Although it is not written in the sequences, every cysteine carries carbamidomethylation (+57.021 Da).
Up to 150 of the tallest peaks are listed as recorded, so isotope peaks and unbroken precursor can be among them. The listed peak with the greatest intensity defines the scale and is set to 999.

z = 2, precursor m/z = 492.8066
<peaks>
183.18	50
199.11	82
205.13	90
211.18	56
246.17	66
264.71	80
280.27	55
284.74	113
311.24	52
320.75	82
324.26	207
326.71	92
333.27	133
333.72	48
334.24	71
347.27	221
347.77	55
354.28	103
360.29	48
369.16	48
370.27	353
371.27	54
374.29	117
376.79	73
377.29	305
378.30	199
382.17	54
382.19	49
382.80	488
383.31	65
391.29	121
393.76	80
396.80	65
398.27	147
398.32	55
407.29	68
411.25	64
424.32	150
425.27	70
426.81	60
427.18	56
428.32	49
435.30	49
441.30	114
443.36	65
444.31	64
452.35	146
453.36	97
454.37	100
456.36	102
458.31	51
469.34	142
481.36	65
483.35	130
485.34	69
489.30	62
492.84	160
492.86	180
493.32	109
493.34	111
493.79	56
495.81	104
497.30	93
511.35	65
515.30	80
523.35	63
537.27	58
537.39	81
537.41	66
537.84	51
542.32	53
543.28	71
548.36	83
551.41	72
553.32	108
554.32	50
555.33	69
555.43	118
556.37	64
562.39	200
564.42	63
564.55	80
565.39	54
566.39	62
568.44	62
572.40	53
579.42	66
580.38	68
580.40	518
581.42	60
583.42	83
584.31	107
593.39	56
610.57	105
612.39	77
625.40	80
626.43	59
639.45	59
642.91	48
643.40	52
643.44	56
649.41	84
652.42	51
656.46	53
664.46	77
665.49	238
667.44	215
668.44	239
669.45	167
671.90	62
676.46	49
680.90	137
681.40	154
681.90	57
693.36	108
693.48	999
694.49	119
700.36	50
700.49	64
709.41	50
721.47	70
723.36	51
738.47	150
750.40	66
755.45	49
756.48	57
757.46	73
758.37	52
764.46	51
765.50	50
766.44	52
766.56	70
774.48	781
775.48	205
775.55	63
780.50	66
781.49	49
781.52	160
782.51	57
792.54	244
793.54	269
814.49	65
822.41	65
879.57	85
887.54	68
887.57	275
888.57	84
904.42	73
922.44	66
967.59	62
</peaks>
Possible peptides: {"PILKQLVSS": "near certain"}
Modified residues: none; Formula: C45H81N11O13; Share of listed intensity explained: 25%; Bond coverage: 8 of 8; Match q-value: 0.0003; Organism: Homo sapiens; Termini: one end was not made by the enzyme; Stretches of unproven order: none
Peak identities: 693.48 is b6, 774.48 is y7, 580.40 is b5, 887.57 is y8, 792.54 is b7, 324.26 is b3, 562.39 is b5-H2O, 452.35 is b4, 694.49 is b6 13C, 879.57 is b8, 888.57 is y8 13C, 515.30 is y5-H2O, 757.46 is y7-NH3, 581.42 is b5 13C, 756.48 is y7-H2O, 211.18 is b2, 643.40 is y6-H2O, 183.18 is a2, 676.46 is b6-NH3

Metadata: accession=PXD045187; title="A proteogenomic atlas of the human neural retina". Source species: Homo sapiens. Conditions of this sample: material: neural retina; clinical group: healthy (no visual impairment). enzyme=chymotrypsin. MS used: timsTOF Pro 2. Fragments were measured at unit resolution, so match them within 0.5 m/z.